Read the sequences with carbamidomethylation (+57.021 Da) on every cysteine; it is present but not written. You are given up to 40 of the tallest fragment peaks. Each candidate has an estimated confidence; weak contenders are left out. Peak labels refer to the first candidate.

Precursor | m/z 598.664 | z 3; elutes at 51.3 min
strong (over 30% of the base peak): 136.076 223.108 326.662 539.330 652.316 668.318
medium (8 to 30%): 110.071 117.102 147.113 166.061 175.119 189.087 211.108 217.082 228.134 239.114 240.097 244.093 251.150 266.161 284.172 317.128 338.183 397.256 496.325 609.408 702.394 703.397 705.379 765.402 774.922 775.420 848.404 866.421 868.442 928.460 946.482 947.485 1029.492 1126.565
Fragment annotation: y1 at 147.113, y2 at 284.172, y3 at 397.256, y4 at 496.325, y5 at 609.408, b2 at 228.134, y2-H2O at 266.161, y12-H2O²⁺ at 774.922, y12-NH3²⁺ at 775.420, b2-NH3 at 211.108, b3-H2O at 338.183, immonium H at 110.071
Best match: VQQELDETK(gg)IVLHK, fairly high, 90%
Mods: a diglycine remnant of ubiquitin on K9 | Explained intensity: 22% | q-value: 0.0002 | Source protein: Synaptobrevin homolog YKT6 (A0A0F7SPF2) | Taxon: Phaffia rhodozyma | Residues the ladder does not order: V1-Q2, Q3-K9
Looks chimeric with: THVGCIPTYLPGHGER (3+, m/z 598.63): y1 at 175.119, b2 at 239.114, y6 at 652.316, b6 at 668.318, y7 at 765.402, b8 at 866.421, y8 at 928.460, y10 at 1126.565

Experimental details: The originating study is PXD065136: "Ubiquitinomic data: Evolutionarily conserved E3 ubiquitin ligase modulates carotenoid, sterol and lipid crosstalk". The sample was prepared from Phaffia rhodozyma. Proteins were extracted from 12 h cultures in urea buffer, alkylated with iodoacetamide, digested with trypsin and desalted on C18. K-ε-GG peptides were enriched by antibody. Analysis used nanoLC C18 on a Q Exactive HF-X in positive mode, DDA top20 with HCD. Conditions of this sample: strain: CBS 6938; genotype: wild type; material: cells; time: 12 h culture; extract: K-ε-GG ubiquitin remnant peptide enrichment. Enzyme used for proteolysis: trypsin. Acquired on Q Exactive HF-X with HCD.